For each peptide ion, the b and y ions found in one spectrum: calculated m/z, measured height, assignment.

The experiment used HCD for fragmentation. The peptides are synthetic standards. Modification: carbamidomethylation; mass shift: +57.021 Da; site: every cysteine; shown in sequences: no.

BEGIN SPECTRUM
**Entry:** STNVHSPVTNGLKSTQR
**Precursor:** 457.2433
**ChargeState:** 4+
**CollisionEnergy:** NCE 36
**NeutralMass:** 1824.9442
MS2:
175.119|45.0 <y1>
189.087|20.0 <b2>
303.178|4.0 <y2>
310.180|7.0 <y5^2>
395.233|7.0 <y7^2>
400.895|6.0 <y11^3>
404.225|22.0 <y3>
452.254|6.0 <y8^2>
475.592|6.0 <y13^3>
491.257|100.0 <y4>
502.778|46.0 <y9^2>
539.257|5.0 <b5>
552.312|13.0 <y10^2>
600.838|41.0 <y11^2>
619.352|71.0 <y5>
644.354|34.0 <y12^2>
732.436|5.0 <y6>
789.458|23.0 <y7>
903.501|28.0 <y8>
1004.548|39.0 <y9>
1103.617|6.0 <y10>
1200.670|14.0 <y11>
END SPECTRUM

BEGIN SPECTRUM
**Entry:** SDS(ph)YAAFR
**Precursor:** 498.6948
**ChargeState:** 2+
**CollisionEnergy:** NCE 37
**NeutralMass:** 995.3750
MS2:
175.119|36.0 <y1>
203.066|12.0 <b2>
322.187|17.0 <y2>
370.065|2.0 <b3>
393.224|49.0 <y3>
464.262|100.0 <y4>
627.325|29.0 <y5>
END SPECTRUM

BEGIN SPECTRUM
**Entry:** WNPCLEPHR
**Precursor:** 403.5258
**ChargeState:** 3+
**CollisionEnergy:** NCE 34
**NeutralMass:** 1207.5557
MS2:
175.119|44.0 <y1>
205.119|12.0 <y3^2>
301.130|8.0 <b2>
312.178|16.0 <y2>
398.182|4.0 <b3>
406.198|4.0 <y6^2>
409.231|100.0 <y3>
454.724|11.0 <y7^2>
538.273|21.0 <y4>
558.213|1.0 <b4>
651.357|40.0 <y5>
811.388|39.0 <y6>
END SPECTRUM

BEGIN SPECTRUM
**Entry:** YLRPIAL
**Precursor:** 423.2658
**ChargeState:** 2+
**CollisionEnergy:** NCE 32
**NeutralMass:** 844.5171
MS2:
132.102|100.0 <y1>
203.139|40.0 <y2>
265.658|6.0 <b4^2>
277.155|8.0 <b2>
357.719|4.0 <b6^2>
413.276|4.0 <y4>
433.256|56.0 <b3>
530.309|15.0 <b4>
569.377|74.0 <y5>
643.393|94.0 <b5>
682.461|50.0 <y6>
714.430|86.0 <b6>
END SPECTRUM

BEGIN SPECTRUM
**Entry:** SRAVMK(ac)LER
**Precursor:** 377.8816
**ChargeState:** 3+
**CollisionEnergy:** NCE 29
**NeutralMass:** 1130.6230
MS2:
158.092|4.0 <b3^2>
175.119|36.0 <y1>
209.126|3.0 <y3^2>
244.140|10.0 <b2>
294.179|6.0 <y4^2>
304.162|45.0 <y2>
315.178|20.0 <b3>
359.699|3.0 <y5^2>
414.246|60.0 <b4>
417.246|100.0 <y3>
545.286|21.0 <b5>
587.351|64.0 <y4>
715.392|13.0 <b6>
718.392|11.0 <y5>
END SPECTRUM

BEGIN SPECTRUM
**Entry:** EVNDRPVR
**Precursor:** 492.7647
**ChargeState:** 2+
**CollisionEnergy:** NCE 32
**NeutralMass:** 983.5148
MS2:
175.119|20.0 <y1>
229.118|4.0 <b2>
264.174|100.0 <y4^2>
321.688|1.0 <y5^2>
343.161|1.0 <b3>
371.240|4.0 <y3>
378.709|5.0 <y6^2>
428.243|11.0 <y7^2>
458.188|3.0 <b4>
527.341|16.0 <y4>
756.411|4.0 <y6>
810.410|6.0 <b7>
END SPECTRUM

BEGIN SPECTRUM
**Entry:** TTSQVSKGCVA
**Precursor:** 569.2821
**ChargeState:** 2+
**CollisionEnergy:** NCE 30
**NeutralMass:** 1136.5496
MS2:
189.123|28.0 <y2>
203.103|83.0 <b2>
349.154|4.0 <y3>
406.175|3.0 <y4>
418.193|22.0 <b4>
424.718|6.0 <y8^2>
468.234|14.0 <y9^2>
475.224|16.0 <b9^2>
517.262|18.0 <b5>
518.758|3.0 <y10^2>
524.758|4.0 <b10^2>
534.270|21.0 <y5>
621.302|96.0 <y6>
720.371|93.0 <y7>
789.410|3.0 <b8>
848.429|24.0 <y8>
935.461|100.0 <y9>
949.441|44.0 <b9>
END SPECTRUM

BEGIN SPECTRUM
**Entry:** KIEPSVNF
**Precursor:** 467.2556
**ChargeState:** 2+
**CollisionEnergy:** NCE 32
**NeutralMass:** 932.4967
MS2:
166.086|100.0 <y1>
242.186|6.0 <b2>
280.129|25.0 <y2>
371.229|44.0 <b3>
468.282|4.0 <b4>
555.314|66.0 <b5>
563.282|9.0 <y5>
654.382|41.0 <b6>
768.425|26.0 <b7>
END SPECTRUM

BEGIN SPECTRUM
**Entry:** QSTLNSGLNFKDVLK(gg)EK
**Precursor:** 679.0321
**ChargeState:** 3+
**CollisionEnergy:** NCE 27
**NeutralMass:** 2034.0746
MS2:
147.113|6.0 <y1>
216.098|11.0 <b2>
276.155|6.0 <y2>
317.146|3.0 <b3>
487.287|5.0 <y7^2>
518.293|12.0 <y3>
560.822|7.0 <y8^2>
617.843|10.0 <y9^2>
631.377|14.0 <y4>
674.385|4.0 <y10^2>
702.896|29.0 <y11^2>
730.446|8.0 <y5>
746.412|66.0 <y12^2>
803.433|100.0 <y13^2>
845.473|22.0 <y6>
859.975|28.0 <y14^2>
910.499|35.0 <y15^2>
944.992|3.0 <b16^2>
954.015|18.0 <y16^2>
973.568|10.0 <y7>
1120.636|5.0 <y8>
1234.679|4.0 <y9>
END SPECTRUM